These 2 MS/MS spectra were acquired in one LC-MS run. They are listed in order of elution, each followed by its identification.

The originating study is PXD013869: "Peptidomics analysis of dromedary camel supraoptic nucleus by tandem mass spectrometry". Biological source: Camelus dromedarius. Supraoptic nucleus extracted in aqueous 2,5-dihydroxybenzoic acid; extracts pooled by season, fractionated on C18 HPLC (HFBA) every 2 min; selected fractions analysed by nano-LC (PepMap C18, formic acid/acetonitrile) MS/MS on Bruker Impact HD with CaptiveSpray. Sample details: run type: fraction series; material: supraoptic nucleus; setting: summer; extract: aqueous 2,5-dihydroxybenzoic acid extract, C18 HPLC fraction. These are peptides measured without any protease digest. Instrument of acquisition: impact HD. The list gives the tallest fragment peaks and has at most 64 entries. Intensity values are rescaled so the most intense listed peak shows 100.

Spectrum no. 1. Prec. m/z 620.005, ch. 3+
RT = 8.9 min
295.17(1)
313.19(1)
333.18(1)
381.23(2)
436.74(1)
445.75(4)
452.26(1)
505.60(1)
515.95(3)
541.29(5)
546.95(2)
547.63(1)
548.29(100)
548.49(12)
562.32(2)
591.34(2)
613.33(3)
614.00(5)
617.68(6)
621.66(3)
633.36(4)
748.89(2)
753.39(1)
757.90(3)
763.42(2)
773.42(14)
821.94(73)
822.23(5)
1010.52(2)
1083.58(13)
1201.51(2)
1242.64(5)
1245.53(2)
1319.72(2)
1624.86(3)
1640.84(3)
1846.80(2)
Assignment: SKPPEKATEEKATKGEK, probability 0.99
Order taken from the database: S1-K2, P4-E5, K6-E9, T13-K14, G15-K17
Assignments: 313.19 (b3), 333.18 (y3), 381.23 (y7++), 436.74 (y8-H2O++), 445.75 (y8++), 452.26 (KPPE internal), 515.95 (y14+++), 548.29 (y15+++), 562.32 (y5), 613.33 (b11++), 614.00 (parent-H2O+++), 633.36 (y6), 763.42 (b14++), 773.42 (y14++), 821.94 (y15++), 1319.72 (y12), 1624.86 (y15-H2O)

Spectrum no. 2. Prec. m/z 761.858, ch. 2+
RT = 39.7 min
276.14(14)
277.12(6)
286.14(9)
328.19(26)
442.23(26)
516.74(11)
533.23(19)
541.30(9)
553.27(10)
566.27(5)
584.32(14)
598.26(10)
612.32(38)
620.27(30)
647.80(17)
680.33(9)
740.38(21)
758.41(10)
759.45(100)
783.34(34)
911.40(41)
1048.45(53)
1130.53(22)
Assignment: IDVFHQYSGREGD, probability 0.99
Order taken from the database: I1-D2, G9-D13
Assignments: 328.19 (b3), 533.23 (y5), 584.32 (a5), 598.26 (y10++), 612.32 (b5), 620.27 (y6), 647.80 (y11++), 740.38 (b6), 783.34 (y7), 911.40 (y8), 1048.45 (y9)